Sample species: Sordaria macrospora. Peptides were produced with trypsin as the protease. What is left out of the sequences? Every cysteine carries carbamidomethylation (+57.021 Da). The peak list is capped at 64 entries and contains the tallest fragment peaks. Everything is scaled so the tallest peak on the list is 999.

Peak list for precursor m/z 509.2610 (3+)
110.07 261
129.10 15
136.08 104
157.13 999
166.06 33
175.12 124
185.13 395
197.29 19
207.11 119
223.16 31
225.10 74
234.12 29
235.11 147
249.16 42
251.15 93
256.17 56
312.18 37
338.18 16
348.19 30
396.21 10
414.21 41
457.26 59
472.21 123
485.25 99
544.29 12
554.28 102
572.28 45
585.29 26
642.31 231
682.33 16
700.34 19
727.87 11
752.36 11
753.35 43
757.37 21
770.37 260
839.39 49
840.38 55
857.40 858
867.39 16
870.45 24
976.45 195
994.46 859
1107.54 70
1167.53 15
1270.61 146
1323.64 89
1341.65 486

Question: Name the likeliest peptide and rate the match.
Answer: ALAYIHSQGICHR - 99%

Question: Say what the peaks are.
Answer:
136.08	imm Y
157.13	a2
175.12	y1
185.13	b2
207.11	internal-AY-CO
223.16	internal-IH-CO
225.10	internal-HS
235.11	internal-AY
251.15	internal-IH
256.17	b3
312.18	y2
338.18	internal-IHS
348.19	internal-LAY
414.21	internal-YIH
472.21	y3
485.25	internal-AYIH
554.28	y9 2+
585.29	y4
642.31	y5
727.87	y12 2+
753.35	y6-NH3
770.37	y6
839.39	y7-H2O
840.38	y7-NH3
857.40	y7
976.45	y8-H2O
994.46	y8
1107.54	y9
1270.61	y10
1323.64	y11-H2O
1341.65	y11

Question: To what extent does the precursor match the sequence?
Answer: m/z (calc) = 509.2613; error = -0.5 ppm.